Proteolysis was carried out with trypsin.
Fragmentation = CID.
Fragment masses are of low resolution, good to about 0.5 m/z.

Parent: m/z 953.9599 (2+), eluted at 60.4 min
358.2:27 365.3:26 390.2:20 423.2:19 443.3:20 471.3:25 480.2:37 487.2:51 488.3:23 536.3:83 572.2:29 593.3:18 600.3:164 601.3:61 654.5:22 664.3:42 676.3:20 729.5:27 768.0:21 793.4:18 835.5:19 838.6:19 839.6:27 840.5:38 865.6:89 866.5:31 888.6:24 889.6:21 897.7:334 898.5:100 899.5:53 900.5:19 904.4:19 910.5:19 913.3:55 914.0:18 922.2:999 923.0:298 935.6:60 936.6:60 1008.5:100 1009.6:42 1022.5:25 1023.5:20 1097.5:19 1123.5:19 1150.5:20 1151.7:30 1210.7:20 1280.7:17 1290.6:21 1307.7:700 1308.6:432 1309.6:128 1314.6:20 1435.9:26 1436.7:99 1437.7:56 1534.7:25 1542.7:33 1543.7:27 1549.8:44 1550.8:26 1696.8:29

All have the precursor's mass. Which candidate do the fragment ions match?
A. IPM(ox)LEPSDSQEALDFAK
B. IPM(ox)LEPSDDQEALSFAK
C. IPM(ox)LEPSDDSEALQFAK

A, i.e. IPM(ox)LEPSDSQEALDFAK. Number of matched b and y ions: 20 for A, 15 for B and 15 for C.

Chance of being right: 0.99
What each peak is:
365.3	y3
480.2	y4
593.3	y5
664.3	y6
793.4	y7
1008.5	y9
1123.5	y10
1210.7	y11
1307.7	y12
654.5	y12++
1436.7	y13
1549.8	y14
1696.8	y15
897.7	y16++
358.2	b3
471.3	b4
600.3	b5
899.5	b8
1314.6	b12
1542.7	b14
1290.6	y12-NH3
1097.5	b10-NH3
443.3	a4
572.2	a5
601.3	b5 isotope
900.5	b8 isotope
1009.6	y9 isotope
1308.6	y12 isotope
1437.7	y13 isotope
1543.7	b14 isotope
1550.8	y14 isotope